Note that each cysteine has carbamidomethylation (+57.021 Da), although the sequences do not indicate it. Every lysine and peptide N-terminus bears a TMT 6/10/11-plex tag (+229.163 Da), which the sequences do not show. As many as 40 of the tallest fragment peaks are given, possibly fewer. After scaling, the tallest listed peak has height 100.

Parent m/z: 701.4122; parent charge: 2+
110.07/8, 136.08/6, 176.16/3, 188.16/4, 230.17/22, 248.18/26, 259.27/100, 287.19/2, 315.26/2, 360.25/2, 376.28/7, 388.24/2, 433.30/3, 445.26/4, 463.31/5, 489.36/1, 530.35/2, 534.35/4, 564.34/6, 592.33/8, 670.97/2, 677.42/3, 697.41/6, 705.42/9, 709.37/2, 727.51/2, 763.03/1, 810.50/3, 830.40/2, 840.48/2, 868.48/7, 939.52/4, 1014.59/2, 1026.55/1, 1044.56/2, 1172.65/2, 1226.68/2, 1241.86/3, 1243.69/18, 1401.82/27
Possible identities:
1. GTGFLYASK: high
Modifications: only the fixed ones | Calculated monoisotopic mass: 1400.8069 Da | Explained intensity: 42% | Bonds covered: 8 of 8 | Source protein: Putative cysteine desulfurase IscS 1 (iscS1, O34599) | Position in protein: 208-216 | Species: Bacillus subtilis | Observed mass: 1400.810 Da
Ions assigned:
1401.82 parent
230.17 tag ion
705.42 b5
592.33 b4
376.28 y1
868.48 b6
697.41 y4
136.08 immonium Y
564.34 a4
463.31 y2
534.35 y3
939.52 b7
445.26 b3
810.50 y5
677.42 a5
1014.59 y7
287.19 b1
840.48 a6
388.24 b2
360.25 a2
1026.55 b8

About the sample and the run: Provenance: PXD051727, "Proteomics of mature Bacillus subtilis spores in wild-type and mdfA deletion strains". The analysed material came from Bacillus subtilis PY79. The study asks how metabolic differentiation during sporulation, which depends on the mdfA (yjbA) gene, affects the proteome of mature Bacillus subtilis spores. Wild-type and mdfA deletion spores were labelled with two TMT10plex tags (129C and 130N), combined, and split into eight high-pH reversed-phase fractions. Proteins were subjected to digestion with trypsin. The data come from Orbitrap Fusion.